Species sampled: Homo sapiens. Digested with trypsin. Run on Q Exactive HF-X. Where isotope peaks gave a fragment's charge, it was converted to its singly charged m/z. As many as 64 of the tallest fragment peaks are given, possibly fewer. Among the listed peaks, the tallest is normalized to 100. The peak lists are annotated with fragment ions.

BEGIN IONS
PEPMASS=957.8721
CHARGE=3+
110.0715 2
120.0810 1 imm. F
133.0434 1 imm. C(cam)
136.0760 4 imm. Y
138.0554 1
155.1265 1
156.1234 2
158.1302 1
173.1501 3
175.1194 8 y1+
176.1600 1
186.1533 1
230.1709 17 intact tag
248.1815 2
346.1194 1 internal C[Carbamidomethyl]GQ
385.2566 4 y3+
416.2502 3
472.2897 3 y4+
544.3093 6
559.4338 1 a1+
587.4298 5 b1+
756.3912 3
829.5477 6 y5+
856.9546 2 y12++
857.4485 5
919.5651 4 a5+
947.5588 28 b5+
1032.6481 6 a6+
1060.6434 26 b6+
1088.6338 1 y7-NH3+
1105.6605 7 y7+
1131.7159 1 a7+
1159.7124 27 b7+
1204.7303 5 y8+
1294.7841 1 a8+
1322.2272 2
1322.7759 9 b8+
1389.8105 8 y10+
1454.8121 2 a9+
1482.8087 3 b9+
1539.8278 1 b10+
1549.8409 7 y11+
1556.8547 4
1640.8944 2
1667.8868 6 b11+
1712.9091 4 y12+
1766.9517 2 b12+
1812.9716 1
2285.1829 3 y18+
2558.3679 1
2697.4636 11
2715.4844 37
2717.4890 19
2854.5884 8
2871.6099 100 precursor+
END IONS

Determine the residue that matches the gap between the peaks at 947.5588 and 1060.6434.
Gap of 113.0846 observed, consistent with residue mass 113.0841 for leucine or isoleucine (L/I).

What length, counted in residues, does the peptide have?
19 amino acid residues.

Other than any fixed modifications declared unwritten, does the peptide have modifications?
Yes, list a TMT 6/10/11-plex tag on the N-terminus, a TMT 6/10/11-plex tag on K1, carbamidomethylation on C9 and a TMT 6/10/11-plex tag on K15.

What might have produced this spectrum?
[TMT6plex]-K[TMT6plex]SSGEIVYC[Carbamidomethyl]GQVFEK[TMT6plex]SPLR
Probability: 99%
Could also be: n/a

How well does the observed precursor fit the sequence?
The calculated m/z comes out at 957.8717, for an error of +0.4 ppm.

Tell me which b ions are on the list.
b1, b5, b6, b7, b8, b9, b10, b11 and b12.

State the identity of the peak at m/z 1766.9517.
m/z 1766.9517: b12+, the first 12 residues (KSSGEIVYCGQV), charge 1+.

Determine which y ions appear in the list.
y1, y3, y4, y5, y7, y8, y10, y11, y12 and y18.